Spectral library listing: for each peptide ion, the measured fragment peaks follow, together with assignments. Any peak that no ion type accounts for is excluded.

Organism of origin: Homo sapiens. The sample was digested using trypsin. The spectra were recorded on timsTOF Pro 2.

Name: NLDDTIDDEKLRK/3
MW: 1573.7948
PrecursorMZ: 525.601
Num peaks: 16
330.1620 50 internal DTI
416.2960 80 y3
452.2470 112 y7++
544.3910 46 y4
550.3100 124 y9-H2O++
559.3160 222 y9++
665.3340 56 y11-H2O++
673.4270 122 y5
674.3380 999 y11++
730.8790 157 y12++
771.4280 124 y6-NH3
886.4580 145 y7-NH3
903.4850 153 y7
1016.5710 155 y8
1214.6210 126 y10-H2O
1232.6360 466 y10
Assignment confidence: 0.99

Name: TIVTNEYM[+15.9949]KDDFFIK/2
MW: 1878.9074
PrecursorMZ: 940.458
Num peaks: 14
314.2020 12 b3
658.3480 15 b6
663.7930 13 b11++
676.3250 15 y10++
733.3330 10 y11++
821.3990 11 b7
908.4540 58 precursor-CH4SO++
931.9450 24 precursor-NH3++
1059.5081 21 y8
1222.5760 25 y9
1326.5750 14 b11
1566.7100 44 y12
1665.8030 40 y13
1879.9050 999 precursor
Assignment confidence: 0.99